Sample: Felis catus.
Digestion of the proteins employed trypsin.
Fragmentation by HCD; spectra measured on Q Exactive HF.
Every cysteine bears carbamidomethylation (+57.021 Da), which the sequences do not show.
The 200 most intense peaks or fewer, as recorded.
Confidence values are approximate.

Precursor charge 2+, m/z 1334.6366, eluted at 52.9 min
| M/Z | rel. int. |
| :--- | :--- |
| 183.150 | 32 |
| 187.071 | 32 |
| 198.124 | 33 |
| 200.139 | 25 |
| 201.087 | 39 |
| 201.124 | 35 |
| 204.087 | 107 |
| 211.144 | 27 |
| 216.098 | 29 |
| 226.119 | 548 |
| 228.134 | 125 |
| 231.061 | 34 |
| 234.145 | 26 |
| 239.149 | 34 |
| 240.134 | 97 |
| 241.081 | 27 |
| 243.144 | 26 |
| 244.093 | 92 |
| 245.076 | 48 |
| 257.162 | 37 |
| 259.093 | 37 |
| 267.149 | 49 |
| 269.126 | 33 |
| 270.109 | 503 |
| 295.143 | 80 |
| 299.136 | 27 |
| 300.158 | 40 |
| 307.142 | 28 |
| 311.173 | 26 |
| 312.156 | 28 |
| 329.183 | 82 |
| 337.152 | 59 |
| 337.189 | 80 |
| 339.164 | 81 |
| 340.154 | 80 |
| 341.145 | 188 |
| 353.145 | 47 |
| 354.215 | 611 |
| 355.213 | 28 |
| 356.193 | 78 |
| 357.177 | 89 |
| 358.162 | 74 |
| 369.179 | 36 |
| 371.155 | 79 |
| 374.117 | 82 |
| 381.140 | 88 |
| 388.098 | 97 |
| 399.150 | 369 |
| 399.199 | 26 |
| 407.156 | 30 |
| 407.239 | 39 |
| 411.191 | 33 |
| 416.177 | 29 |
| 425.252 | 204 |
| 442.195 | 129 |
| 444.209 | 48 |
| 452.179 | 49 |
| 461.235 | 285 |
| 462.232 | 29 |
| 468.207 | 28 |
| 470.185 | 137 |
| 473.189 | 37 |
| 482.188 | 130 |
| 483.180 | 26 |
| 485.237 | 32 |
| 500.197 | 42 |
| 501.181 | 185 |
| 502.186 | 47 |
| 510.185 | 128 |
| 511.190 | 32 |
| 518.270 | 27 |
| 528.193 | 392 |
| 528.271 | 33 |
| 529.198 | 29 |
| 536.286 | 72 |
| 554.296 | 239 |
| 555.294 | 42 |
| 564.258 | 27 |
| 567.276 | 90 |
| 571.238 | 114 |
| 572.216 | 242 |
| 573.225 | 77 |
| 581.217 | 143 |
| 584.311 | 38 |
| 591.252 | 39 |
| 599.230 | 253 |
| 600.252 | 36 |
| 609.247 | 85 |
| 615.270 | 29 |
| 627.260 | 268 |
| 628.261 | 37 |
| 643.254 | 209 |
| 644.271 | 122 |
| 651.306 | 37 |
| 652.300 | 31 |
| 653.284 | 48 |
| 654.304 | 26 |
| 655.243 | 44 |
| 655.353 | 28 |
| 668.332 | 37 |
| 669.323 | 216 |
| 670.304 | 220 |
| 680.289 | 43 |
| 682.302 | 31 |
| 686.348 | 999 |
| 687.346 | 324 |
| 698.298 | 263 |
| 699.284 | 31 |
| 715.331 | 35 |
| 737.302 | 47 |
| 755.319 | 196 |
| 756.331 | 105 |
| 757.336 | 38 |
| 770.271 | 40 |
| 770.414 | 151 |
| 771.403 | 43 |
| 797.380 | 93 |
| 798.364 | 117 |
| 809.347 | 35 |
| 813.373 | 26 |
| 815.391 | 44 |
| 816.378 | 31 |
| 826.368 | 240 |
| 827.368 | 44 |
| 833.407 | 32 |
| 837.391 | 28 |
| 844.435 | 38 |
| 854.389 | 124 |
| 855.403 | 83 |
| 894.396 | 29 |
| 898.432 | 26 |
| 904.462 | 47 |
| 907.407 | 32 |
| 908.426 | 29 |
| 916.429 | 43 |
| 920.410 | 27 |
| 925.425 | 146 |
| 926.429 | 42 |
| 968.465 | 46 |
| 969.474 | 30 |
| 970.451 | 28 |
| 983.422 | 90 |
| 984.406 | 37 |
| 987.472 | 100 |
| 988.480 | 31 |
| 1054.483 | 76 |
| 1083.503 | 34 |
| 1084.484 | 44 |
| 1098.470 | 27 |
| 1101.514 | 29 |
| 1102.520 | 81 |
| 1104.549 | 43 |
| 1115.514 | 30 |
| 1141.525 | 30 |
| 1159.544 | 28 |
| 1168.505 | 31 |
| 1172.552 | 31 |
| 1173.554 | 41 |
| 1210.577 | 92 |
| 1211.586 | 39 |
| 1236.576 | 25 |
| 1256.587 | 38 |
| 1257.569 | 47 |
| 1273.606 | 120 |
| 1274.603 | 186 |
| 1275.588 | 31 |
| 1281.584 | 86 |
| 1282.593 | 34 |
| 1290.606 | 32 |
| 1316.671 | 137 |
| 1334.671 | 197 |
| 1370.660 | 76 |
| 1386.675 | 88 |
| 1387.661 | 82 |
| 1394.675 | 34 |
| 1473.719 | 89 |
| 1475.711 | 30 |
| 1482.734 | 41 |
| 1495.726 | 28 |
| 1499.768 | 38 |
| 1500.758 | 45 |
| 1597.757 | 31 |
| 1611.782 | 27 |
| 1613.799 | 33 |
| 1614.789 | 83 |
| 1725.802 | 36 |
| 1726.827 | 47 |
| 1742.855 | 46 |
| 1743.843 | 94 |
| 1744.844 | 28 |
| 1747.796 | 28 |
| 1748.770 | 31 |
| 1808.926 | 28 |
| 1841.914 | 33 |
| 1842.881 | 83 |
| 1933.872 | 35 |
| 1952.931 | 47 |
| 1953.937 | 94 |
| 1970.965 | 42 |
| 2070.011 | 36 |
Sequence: APGDEEVQVENLITAN(deam)ATEPQKAEN - 0.90
Mods: deamidation on N16; Chemical formula: C111H178N30O46; Theoretical neutral mass: 2667.2511 Da; Error: +2.8 ppm; Matched intensity: 62%; Bond coverage: 18 of 24; Observed mass: 2667.259 Da; Residues the ladder does not order: A1-G3, P20-Q21, K22-N25
Labelled peaks: 187.071 AN(deam) internal, 198.124 a3, 200.139 KA internal, 201.087 AE internal, 226.119 b3, 228.134 VQ internal, 241.081 EE-18 internal, 244.093 y2-18, 245.076 y2-17, 257.162 QK internal, 259.093 EE internal, 270.109 PGD internal, 311.173 KAE-18 internal, 329.183 KAE internal, 339.164 EVQ-18 internal, 341.145 b4, 354.215 PQK internal, 357.177 EVQ internal, 358.162 EEV internal, 374.117 DEE internal, 399.150 PGDE internal, 425.252 PQKA internal, 442.195 a5, 444.209 y4-17, 452.179 b5-18, 461.235 y4, 470.185 b5, 473.189 DEEV internal, 528.193 PGDEE internal, 529.198 PGDEE internal isotope, 554.296 PQKAE internal, 555.294 PQKAE internal isotope, 571.238 a6, 581.217 b6-18, 599.230 b6, 627.260 PGDEEV internal, 628.261 PGDEEV internal isotope, 668.332 y6-18, 669.323 y6-17, 670.304 a7, 680.289 b7-18, 686.348 y6, 687.346 y6 isotope, 698.298 b7, 797.380 y7-18, 798.364 y7-17, 809.347 b8-17, 815.391 y7, 826.368 b8, 827.368 b8 isotope, 898.432 y8-18, 907.407 b9-18, 916.429 y8, 925.425 b9, 926.429 b9 isotope, 970.451 y9-17, 987.472 y9, 988.480 y9 isotope, 1054.483 b10, 1084.484 y10-18, 1102.520 y10, 1159.544 b22-18^2, 1168.505 b11, 1173.554 y11, 1256.587 y12-18, 1257.569 y12-17, 1274.603 y12, 1281.584 b12, 1282.593 b12 isotope, 1290.606 y24-17^2, 1370.660 y13-17, 1387.661 y13, 1394.675 b13, 1482.734 y14-18, 1495.726 b14, 1500.758 y14, 1597.757 y15-17, 1614.789 y15, 1725.802 y16-18, 1726.827 y16-17, 1743.843 y16, 1744.844 y16 isotope, 1842.881 y17, 1952.931 y18-18, 1953.937 y18-17, 1970.965 y18, 2070.011 y19